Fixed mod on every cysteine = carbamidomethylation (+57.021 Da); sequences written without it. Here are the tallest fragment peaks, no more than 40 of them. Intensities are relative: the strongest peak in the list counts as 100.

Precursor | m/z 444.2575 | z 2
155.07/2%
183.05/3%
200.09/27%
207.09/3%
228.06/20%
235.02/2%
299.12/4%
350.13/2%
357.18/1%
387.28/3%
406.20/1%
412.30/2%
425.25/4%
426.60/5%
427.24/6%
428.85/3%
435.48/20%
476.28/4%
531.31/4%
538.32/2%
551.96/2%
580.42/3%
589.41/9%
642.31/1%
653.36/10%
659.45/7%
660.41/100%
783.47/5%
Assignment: NIALSYAK(+8) - 0.99
Theoretical neutral mass: 886.5004 Da | Share of listed intensity explained: 75% | Organism: Staphylococcus aureus | Order taken from the database: S5-A7
Fragment matches:
155.07: y1+
476.28: y4+
589.41: y5+
660.41: y6+
387.28: y7++
228.06: b2+
299.12: b3+
412.30: b4+
200.09: a2+
435.48: precursor-H2O++

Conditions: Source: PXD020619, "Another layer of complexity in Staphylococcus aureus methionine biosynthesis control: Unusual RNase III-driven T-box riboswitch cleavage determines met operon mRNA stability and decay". Material from Staphylococcus aureus subsp. aureus str. Newman was analysed. Sample conditions: strain: Newman; material: cells; medium: chemically defined medium without methionine; treatment: methionine addition after methionine deprivation; dose: 10 mM methionine. Peptides were produced with trypsin as the protease. Expect fragment mass errors of up to 0.5 m/z.